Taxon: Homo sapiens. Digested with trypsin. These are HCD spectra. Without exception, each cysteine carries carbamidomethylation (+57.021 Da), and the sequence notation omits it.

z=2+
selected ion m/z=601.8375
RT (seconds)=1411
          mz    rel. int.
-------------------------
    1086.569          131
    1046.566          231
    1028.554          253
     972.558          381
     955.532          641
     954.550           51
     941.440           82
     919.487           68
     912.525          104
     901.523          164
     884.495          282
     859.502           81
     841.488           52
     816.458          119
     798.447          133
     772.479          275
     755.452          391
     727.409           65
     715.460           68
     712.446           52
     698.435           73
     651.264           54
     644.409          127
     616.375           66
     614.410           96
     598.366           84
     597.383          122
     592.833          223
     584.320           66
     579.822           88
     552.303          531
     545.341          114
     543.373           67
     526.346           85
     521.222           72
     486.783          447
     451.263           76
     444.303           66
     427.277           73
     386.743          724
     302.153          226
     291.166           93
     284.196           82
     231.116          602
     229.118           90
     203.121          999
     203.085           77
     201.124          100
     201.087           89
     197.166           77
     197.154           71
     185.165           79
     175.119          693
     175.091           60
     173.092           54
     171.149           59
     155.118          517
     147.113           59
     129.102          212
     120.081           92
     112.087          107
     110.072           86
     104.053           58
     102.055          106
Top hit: VMAEGTAVLRR 0.99
Mods: none; Chemical formula: C50H91N17O15S; Monoisotopic mass: 1201.6601 Da; Error: +0.3 ppm; Explained intensity: 72%; Taxon: Homo sapiens
Identified fragments:
ion	m/z
y1 +R	175.119
y3 +LR	444.303
y4 +V	543.373
y5 +A	614.410
y6 +T	715.460
y7 +G	772.479
y7(2+)	386.743
y8 +E	901.523
y8(2+)	451.263
y9 +A	972.558
y9(2+)	486.783
y10(2+) +M	552.303
b2 +VM	231.116
b3 +A	302.153
b10	1028.554
y3-NH3	427.277
y4-NH3	526.346
y5-NH3	597.383
y6-NH3	698.435
y7-NH3	755.452
y8-NH3	884.495
y9-H2O	954.550
y9-NH3	955.532
y10-NH3	1086.569
a2	203.121
prec-H2O(2+)	592.833
internal TA	173.092
internal MA-CO	175.091
internal AE	201.087
internal MA	203.085
internal AVL	284.196
imm. E	102.055
imm. M	104.053
imm. R-NH3	112.087